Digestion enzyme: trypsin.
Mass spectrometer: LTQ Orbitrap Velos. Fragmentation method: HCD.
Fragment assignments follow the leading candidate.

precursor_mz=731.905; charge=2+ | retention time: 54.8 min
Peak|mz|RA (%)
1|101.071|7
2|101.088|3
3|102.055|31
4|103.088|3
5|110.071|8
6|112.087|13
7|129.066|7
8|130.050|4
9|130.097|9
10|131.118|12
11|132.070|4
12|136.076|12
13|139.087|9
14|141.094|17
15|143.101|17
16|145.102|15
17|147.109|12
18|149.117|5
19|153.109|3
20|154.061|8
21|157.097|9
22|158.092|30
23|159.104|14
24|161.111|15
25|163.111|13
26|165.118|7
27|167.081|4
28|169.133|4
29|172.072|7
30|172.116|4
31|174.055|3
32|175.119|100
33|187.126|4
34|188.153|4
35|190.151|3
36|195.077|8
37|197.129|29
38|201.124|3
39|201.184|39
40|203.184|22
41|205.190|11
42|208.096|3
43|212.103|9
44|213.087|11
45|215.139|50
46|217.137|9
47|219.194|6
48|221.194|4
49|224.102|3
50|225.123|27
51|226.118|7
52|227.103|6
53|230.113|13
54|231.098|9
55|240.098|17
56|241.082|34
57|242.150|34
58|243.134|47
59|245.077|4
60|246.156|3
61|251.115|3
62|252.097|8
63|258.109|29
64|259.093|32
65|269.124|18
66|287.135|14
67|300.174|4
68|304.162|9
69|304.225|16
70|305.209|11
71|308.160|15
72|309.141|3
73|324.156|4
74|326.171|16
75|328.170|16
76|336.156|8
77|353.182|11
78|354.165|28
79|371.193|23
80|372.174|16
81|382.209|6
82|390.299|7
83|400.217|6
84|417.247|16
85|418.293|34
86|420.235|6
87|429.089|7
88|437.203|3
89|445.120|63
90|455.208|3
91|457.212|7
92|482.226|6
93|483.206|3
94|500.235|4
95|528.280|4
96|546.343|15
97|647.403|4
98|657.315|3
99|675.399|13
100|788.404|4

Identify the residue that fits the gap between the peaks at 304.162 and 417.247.
The gap comes to 113.085. The residue that fits is leucine or isoleucine (L/I), residue mass 113.084.

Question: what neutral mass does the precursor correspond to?
1461.795 Da; that is (m/z − 1.00728) times 2.

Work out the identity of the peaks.
175.119 = y1 +R, 304.162 = y2 +E, 417.247 = y3 +L, 788.404 = y6 +IEE, 418.293 = b1 +[+304.2054]-L, 675.399 = b3 +QE, 158.092 = y1-NH3, 287.135 = y2-NH3, 400.217 = y3-NH3, 528.280 = y4-H2O, 657.315 = y5-H2O, 390.299 = a1, 647.403 = a3, 101.071 = Imm-Q, 102.055 = Imm-E, 112.087 = Imm-R-NH3, 305.209 = intact tag

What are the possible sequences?
- [+304.2054]-LQEIEELER	0.99

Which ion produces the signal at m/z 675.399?
Peak at m/z 675.399, assigned b3: the first 3 residues (LQE), charge 1+.

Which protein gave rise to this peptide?
non-specific serine/threonine protein kinase (Srpk2, A0A8I6GM61, Rattus norvegicus), residues 451 to 459.

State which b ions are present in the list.
b1 and b3.

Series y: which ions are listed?
y1, y2, y3 and y6.